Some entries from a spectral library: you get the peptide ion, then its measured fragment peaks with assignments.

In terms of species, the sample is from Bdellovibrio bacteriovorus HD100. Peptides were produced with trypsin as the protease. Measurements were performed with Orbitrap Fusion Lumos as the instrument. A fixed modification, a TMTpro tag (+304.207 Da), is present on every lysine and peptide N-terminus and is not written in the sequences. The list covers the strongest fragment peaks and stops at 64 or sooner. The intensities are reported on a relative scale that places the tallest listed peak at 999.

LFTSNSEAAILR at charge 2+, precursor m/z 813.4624
226.82 227
230.17 74
255.11 47
271.18 51 y2-NH3
305.21 159 intact tag
323.22 46
359.71 35
390.30 120 a1
392.25 43
418.30 309 b1
427.72 118
444.29 63
451.32 165
468.76 51
479.28 53
484.26 68
533.28 47
533.78 56
543.36 132 y5
565.37 100 b2
568.29 39
569.29 43
576.80 80
577.30 141
602.80 35
614.38 209
617.39 35
626.35 76
666.41 52 b3
685.42 78
740.39 135
753.44 38 b4
759.43 43 y7
799.46 166
804.96 68
854.43 328
931.51 37
939.52 36
960.51 54 y9
961.51 67
967.52 115
1061.56 79 y10
1062.56 133
1083.56 43 b7
1086.61 47
1153.59 37
1155.60 55
1208.63 109 y11
1209.63 339
1221.61 45
1222.62 50
1225.64 49 b9
1226.64 101
1322.71 77
1397.76 114
1454.77 120
1464.78 112
1465.78 516
1467.78 235
1468.79 287
1469.79 351
1470.80 409
1471.80 999
1500.79 54
Chance of being right: 0.99